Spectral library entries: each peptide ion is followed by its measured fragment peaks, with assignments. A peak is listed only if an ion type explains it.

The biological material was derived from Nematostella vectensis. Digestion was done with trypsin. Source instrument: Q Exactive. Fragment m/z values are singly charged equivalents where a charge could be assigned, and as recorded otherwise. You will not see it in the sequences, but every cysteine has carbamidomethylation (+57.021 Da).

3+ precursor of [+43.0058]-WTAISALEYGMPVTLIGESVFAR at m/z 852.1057
mz[230.093]=6 b1
mz[280.165]=9 int(PVT-H2O)
mz[298.177]=7 int(PVT)
mz[313.130]=18 b2-H2O
mz[331.140]=9 b2
mz[350.132]=6 int(EYG)
mz[384.166]=58 b3-H2O
mz[393.222]=7 y3
mz[402.177]=37 b3
mz[497.254]=5 b4-H2O
mz[515.262]=27 b4
mz[579.326]=19 y5
mz[584.283]=5 b5-H2O
mz[655.318]=18 b6-H2O
mz[673.323]=5 b6
mz[708.374]=5 y6
mz[765.388]=100 y7
mz[878.479]=51 y8
mz[897.443]=6 b8-H2O
mz[1092.603]=20 y10
mz[1288.721]=99 y12
ID confidence: 90%